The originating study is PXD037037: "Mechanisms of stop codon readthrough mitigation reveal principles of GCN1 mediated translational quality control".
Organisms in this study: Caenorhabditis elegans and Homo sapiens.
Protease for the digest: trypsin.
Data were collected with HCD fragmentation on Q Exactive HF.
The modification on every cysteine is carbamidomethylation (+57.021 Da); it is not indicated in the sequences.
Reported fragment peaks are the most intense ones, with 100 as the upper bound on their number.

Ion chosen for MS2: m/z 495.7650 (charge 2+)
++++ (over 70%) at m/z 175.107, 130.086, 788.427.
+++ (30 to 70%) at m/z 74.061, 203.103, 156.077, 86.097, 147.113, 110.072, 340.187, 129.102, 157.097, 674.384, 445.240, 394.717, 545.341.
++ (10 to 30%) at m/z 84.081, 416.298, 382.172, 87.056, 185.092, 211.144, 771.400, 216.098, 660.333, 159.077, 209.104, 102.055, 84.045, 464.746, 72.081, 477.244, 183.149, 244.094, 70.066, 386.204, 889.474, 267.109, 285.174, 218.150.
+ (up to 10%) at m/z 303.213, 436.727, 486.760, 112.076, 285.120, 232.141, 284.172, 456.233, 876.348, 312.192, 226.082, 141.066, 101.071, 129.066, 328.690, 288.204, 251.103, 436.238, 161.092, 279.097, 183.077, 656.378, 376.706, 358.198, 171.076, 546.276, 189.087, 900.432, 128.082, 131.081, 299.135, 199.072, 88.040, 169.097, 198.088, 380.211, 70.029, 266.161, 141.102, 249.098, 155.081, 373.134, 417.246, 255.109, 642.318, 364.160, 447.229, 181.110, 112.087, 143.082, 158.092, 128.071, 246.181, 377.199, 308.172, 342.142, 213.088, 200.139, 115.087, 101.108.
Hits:
1) TTNEELRK, 99%
Chemical formula: C40H71N13O16
Precursor mass error: +1.3 ppm
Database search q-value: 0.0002
Organism: Caenorhabditis elegans
Peak labels: a1 (74.06), immonium E-18 (84.05), immonium K-17 (84.08), immonium L/I (86.10), immonium N (87.06), immonium K (101.11), immonium E (102.06), immonium R-17 (112.09), y1-18 (129.10), y1-17 (130.09), y1 (147.11), a2 (175.11), b2-18 (185.09), internal TN-18 (198.09), b2 (203.10), internal TN (216.10), internal NE-18 (226.08), internal NE (244.09), b3-18 (299.14), y2 (303.21), y5-18(2+) (328.69), internal NEE (373.13), y6-17(2+) (386.20), y6(2+) (394.72), y3 (416.30), y7-18(2+) (436.24), y7-17(2+) (436.73), y7(2+) (445.24), prec-18(2+) (486.76), y4 (545.34), y5-18 (656.38), y5 (674.38), y6-17 (771.40), y6 (788.43), y7 (889.47)